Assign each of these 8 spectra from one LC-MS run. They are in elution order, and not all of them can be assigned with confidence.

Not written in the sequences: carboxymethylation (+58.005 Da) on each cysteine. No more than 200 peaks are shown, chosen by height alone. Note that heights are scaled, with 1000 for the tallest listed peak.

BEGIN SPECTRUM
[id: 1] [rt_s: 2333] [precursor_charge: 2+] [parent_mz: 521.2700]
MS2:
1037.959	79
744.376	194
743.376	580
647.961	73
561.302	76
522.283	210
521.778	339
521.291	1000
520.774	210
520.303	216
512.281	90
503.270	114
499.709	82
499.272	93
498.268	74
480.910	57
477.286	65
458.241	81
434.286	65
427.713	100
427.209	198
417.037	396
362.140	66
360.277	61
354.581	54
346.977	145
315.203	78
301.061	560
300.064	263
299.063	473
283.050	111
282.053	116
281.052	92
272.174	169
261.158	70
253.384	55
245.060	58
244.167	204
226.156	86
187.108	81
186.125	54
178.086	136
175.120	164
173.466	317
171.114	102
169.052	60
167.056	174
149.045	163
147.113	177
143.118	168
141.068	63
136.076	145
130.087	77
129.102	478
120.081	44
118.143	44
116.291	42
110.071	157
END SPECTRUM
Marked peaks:
y1: 175.120
y2: 272.174
y4: 458.241
y7: 743.376
b2: 171.114
y8-H2O 2+: 427.209
a2: 143.118
y8-H2O 2+ M+1: 427.713
y7 M+1: 744.376
What it could be:
1. AVQPTSGEPR (confidence 75%)
2. something unlisted (confidence 25%)
Precursor neutral mass: 1040.525 Da

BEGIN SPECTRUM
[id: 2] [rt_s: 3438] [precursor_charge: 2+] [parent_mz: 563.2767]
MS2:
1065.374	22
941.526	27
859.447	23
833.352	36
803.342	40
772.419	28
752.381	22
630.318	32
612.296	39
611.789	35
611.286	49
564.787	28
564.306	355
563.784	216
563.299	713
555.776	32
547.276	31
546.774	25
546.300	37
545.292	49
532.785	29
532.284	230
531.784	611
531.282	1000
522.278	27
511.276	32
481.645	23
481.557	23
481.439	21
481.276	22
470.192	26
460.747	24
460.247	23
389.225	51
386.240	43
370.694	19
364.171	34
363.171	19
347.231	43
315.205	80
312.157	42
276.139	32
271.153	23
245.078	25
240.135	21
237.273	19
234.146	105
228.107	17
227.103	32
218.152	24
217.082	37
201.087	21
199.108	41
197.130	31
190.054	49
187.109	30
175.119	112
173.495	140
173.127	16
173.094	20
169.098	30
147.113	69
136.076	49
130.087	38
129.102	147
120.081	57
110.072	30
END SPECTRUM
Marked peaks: none
What it could be: unknown
Precursor neutral mass: 1124.539 Da

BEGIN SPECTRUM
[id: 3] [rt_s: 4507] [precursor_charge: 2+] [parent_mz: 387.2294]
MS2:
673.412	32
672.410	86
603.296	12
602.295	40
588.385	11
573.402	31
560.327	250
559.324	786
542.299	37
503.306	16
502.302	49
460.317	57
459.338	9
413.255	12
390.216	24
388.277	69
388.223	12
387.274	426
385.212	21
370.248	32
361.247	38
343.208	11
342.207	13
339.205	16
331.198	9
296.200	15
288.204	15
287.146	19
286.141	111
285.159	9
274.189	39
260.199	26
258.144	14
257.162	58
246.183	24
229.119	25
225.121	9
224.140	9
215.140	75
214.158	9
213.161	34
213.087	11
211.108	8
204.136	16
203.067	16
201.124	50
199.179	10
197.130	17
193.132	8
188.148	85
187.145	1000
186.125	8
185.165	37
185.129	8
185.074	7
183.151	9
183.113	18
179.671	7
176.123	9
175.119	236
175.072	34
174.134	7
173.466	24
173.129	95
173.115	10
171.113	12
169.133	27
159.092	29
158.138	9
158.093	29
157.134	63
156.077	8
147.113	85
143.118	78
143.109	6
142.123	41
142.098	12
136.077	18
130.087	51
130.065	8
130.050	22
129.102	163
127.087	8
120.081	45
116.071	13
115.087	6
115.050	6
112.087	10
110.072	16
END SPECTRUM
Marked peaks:
y1: 175.119
y2: 274.189
y4: 502.302
y5: 559.324
y6: 672.410
b2: 215.140
y1-NH3: 158.093
y2-NH3: 257.162
y3-NH3: 370.248
y5-NH3: 542.299
b2-H2O: 197.130
a2: 187.145
internal LG-CO: 143.118
internal LG: 171.113
internal LV-CO: 185.165
internal DL-CO: 201.124
internal LV: 213.161
internal DL: 229.119
internal LGD: 286.141
internal GDLV: 385.212
imm R-NH3: 112.087
y1 M+1: 176.123
a2 M+1: 188.148
internal LGD M+1: 287.146
y4 M+1: 503.306
y5 M+1: 560.327
y6 M+1: 673.412
What it could be:
1. TLGDLVR (confidence 80%)
2. something unlisted (confidence 20%)
Precursor neutral mass: 772.444 Da

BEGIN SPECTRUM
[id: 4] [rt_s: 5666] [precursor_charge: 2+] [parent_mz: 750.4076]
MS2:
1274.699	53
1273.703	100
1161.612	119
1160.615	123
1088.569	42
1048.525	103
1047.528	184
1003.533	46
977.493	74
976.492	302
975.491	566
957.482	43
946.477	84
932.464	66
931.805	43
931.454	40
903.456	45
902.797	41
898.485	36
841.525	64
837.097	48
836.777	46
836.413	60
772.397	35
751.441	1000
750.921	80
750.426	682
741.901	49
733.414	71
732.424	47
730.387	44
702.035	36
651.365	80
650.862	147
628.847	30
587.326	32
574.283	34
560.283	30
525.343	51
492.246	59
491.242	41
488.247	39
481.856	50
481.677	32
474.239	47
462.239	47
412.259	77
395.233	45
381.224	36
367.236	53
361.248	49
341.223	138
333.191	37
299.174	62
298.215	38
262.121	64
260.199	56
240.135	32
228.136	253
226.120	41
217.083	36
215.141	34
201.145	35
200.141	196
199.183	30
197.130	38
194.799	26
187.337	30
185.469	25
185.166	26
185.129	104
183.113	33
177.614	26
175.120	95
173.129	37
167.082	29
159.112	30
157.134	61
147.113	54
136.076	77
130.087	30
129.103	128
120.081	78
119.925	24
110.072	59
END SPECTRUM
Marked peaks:
y1: 147.113
y5: 491.242
y10: 975.491
y10 2+: 488.247
y11: 1088.569
b2: 185.129
b3: 298.215
b4: 412.259
b5: 525.343
y1-H2O: 129.103
y1-NH3: 130.087
y2-H2O: 200.141
y6-H2O: 574.283
y10-H2O: 957.482
b4-NH3: 395.233
a2: 157.134
precursor-NH3 2+: 741.901
internal LLN: 341.223
y2-H2O M+1: 201.145
y10 M+1: 976.492
y10 M+2: 977.493
What it could be:
1. ALLNLPGTQTSGEAK (confidence 90%)
Mods: none
Backbone bonds with an ion: 6 of 14
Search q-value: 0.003
Protein: Target of EGR1 protein 1 (TOE1, Q96GM8)
Precursor neutral mass: 1498.801 Da

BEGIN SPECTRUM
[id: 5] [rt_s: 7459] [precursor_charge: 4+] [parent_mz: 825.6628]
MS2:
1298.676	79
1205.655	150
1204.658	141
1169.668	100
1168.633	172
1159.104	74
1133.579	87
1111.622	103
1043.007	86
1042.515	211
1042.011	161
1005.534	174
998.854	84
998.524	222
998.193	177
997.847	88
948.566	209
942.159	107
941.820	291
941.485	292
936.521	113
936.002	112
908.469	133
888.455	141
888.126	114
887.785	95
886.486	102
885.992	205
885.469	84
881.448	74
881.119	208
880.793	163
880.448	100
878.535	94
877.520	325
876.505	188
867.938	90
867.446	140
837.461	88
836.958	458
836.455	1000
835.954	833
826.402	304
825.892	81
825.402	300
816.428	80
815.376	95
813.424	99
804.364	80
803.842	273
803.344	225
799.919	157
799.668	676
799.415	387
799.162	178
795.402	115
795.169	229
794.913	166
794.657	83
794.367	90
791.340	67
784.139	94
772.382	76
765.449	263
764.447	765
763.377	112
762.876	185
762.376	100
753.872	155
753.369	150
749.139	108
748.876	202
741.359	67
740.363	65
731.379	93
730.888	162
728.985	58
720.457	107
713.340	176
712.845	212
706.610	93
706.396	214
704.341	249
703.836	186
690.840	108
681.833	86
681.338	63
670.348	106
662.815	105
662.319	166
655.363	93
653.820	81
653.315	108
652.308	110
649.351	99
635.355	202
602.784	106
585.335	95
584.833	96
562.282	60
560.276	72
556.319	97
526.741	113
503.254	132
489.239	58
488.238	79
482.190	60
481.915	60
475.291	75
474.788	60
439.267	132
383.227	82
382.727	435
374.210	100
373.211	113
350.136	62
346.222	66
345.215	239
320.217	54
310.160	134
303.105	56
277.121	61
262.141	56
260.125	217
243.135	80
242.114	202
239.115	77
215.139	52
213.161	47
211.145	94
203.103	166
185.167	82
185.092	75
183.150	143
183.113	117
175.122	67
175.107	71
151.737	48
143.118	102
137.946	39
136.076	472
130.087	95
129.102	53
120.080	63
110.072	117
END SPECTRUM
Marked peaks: none
What it could be: unidentified
Precursor neutral mass: 3298.622 Da

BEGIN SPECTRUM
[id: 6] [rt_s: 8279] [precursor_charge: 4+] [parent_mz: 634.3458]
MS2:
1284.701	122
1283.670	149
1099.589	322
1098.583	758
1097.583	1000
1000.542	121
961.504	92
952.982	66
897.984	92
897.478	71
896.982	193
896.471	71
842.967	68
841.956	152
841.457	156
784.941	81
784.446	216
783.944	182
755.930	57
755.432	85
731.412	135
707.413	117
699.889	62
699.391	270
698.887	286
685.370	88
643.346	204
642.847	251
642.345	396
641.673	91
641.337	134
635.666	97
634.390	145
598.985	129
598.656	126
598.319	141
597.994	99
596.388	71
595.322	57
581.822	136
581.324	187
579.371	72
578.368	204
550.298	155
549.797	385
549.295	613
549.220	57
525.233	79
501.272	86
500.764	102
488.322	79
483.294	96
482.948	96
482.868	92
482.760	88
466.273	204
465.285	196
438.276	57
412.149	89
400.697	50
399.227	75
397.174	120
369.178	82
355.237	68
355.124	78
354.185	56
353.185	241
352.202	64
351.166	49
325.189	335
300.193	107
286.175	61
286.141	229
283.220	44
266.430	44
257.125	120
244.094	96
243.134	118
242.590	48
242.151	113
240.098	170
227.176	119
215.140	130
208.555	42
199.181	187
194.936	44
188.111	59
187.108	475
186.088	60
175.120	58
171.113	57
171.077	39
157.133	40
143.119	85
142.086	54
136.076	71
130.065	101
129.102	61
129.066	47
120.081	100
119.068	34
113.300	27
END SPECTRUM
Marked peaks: none
What it could be: unknown
Precursor neutral mass: 2533.354 Da

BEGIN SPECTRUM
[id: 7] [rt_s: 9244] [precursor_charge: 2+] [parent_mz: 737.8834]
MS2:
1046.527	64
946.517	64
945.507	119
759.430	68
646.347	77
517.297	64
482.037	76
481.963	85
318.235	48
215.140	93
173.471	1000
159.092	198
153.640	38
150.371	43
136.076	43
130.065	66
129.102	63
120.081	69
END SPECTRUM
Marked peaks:
y4: 517.297
y5: 646.347
y6: 759.430
y7: 945.507
y1-H2O: 129.102
a2: 215.140
imm W: 159.092
y7 M+1: 946.517
What it could be:
1. ELWTWLEELQK (confidence 90%)
Mods: none
Backbone bonds with an ion: 4 of 10
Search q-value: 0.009
Protein: Triple functional domain protein (TRIO, O75962)
Precursor neutral mass: 1473.752 Da

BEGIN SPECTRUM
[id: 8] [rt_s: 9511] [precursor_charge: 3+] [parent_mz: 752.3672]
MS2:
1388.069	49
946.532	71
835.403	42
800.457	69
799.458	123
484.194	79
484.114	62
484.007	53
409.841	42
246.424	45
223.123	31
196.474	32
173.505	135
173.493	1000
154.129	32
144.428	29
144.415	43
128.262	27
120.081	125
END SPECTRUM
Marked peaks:
y7: 799.458
y8: 946.532
imm F: 120.081
y7 M+1: 800.457
What it could be:
1. EAFTDADNFGIQFPLDLDVK (confidence 60%)
2. something unlisted (confidence 40%)
Precursor neutral mass: 2254.080 Da

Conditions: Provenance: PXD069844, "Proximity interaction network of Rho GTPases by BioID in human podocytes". The biological source of the sample is Homo sapiens. Experimental condition: material: immortalized podocytes, streptavidin pulldown; treatment: BioID bait Rac1; genotype: wild type. The proteins were cleaved with trypsin. Recorded on Orbitrap Fusion.